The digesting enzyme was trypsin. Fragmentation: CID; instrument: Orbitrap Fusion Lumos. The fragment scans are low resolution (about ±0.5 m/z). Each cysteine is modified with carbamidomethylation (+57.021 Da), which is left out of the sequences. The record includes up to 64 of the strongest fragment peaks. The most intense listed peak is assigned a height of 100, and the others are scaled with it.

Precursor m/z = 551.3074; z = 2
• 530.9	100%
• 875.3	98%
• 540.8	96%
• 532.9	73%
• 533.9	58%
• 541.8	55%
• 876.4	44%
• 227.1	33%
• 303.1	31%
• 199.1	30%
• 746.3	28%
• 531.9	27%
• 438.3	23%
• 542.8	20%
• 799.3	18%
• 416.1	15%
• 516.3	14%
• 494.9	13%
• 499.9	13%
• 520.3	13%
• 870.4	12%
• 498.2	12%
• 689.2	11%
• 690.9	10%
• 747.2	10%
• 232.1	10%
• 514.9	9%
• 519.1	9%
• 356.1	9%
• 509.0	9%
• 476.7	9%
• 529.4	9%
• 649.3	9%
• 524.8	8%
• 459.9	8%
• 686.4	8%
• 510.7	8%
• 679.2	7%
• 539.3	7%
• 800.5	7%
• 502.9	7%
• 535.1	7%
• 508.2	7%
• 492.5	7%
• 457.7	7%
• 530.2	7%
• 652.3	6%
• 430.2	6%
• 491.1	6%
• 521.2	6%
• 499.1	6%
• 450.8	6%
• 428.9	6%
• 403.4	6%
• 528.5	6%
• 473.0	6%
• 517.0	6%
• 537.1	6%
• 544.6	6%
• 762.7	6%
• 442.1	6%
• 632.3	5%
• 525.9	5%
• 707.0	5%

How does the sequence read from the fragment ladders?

Precursor m/z 551.3074, charge 2+, neutral mass 1100.600 Da.

Take water plus a proton (19.018) as the start and read the y series from the C-terminus:
y2 232.1: +213.1 = perhaps G + R, or N + V (order unknown)
y3 303.1: +71.0 = A
y4 416.1: +113.0 = L/I
y6 689.2: +273.1 = perhaps C(+57.02) + L/I, or S + W (order unknown)
y7 746.3: +57.1 = G
y8 875.3: +129.0 = E
Spacing between the final y ion and MH+: 226.3 = perhaps E + P, or L/I + L/I (order unknown)

b ladder, starting at 1.007 for a proton, read from the N-terminus:
b2 227.1: +226.1 = perhaps E + P, or L/I + L/I (order unknown)
b3 356.1: +129.0 = E
b? 686.4: +330.3 = a gap (residues unknown)
b? 799.3: +112.9 = L/I
b? 870.4: +71.1 = A
From the end of the b ladder to the whole peptide (MH+, less water): 213.2 = perhaps G + R, or N + V (order unknown)

These steps get as far as {226.1}EG{273.1}LA{213.1}, leaving the gaps open. L = Leu or Ile.

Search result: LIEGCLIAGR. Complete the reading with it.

- LI: calculated 226.168, observed 226.1
- C[Carbamidomethyl]L: calculated 273.115, observed 273.1
- GR: calculated 213.123, observed 213.1
The peptide's calculated mass is 1100.601 Da.

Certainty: almost certain, 99%
What each peak is: 232.1 = y2 | 303.1 = y3 | 416.1 = y4 | 689.2 = y6 | 746.3 = y7 | 875.3 = y8 | 438.3 = y8^2+ | 494.9 = y9^2+ | 227.1 = b2 | 356.1 = b3 | 686.4 = b6 | 799.3 = b7 | 870.4 = b8 | 199.1 = a2 | 747.2 = y7 iso1 | 876.4 = y8 iso1